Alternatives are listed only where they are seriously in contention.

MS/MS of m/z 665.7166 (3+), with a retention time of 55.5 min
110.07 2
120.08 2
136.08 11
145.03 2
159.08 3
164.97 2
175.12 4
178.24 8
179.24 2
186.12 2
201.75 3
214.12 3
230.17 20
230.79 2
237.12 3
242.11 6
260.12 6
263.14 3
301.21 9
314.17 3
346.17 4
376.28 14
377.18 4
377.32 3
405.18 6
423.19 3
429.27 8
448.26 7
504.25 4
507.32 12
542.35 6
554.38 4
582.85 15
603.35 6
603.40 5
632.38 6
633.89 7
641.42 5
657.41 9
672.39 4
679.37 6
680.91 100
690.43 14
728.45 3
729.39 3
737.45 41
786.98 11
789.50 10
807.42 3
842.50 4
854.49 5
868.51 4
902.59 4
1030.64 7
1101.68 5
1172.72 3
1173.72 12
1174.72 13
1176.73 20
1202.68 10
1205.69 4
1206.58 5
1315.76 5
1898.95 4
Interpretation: TGTYVLPVK[TMT6plex]QGDMK[TMT6plex]
Probability: 99%
Modified residues: a TMT 6/10/11-plex tag on K9 and a TMT 6/10/11-plex tag on K14; Error: +0.2 ppm; Explained intensity: 55%; Protein's organism: Felis catus; Observed mass: 1994.128 Da; Order taken from the database: T1-G2, G11-D12
Fragment assignments: 680.91: y8(2+), 737.45: y9(2+), 230.17: tag ion, 582.85: y6(2+), 376.28: y1, 507.32: y2, 786.98: y10(2+), 136.08: imm Y, 679.37: y4, 260.12: b3, 405.18: b4-H2O, 632.38: y7(2+), 242.11: b3-H2O, 854.49: PVK[TMT6plex]QGD internal, 868.51: y11(2+), 554.38: PVK[TMT6plex] internal, 672.39: y8-NH3(2+), 504.25: b5-H2O, 423.19: b4, 807.42: y5, 263.14: YV internal, 159.08: b2

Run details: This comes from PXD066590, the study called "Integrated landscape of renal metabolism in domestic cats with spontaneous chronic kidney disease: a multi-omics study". Sample: Felis catus. Conditions of this sample: material: kidney medulla. Enzymatic digestion was performed using trypsin. Acquisition instrument: Orbitrap Fusion Lumos.